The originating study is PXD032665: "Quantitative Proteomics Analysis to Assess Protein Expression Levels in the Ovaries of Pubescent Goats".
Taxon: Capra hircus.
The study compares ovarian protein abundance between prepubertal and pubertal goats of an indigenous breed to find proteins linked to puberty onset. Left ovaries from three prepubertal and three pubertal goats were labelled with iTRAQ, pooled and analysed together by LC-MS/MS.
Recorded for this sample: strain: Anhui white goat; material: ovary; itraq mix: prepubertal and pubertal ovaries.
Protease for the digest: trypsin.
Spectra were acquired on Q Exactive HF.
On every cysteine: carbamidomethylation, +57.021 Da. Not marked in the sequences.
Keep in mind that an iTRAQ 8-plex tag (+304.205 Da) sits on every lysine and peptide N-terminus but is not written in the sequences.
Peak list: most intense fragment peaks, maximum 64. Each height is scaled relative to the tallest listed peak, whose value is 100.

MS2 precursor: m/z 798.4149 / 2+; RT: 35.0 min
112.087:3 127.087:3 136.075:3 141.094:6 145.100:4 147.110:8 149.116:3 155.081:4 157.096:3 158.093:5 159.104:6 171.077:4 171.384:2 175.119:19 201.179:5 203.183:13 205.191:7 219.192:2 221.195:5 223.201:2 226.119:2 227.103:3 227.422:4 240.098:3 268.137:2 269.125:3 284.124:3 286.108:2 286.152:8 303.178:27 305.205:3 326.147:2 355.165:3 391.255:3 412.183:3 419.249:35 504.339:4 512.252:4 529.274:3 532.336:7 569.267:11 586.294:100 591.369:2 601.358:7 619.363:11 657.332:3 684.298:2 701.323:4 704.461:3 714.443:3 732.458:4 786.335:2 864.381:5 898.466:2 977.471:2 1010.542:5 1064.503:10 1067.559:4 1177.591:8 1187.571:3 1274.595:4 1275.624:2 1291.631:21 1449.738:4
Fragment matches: none made
Peptide call: unassigned
Precursor neutral mass: 1594.815 Da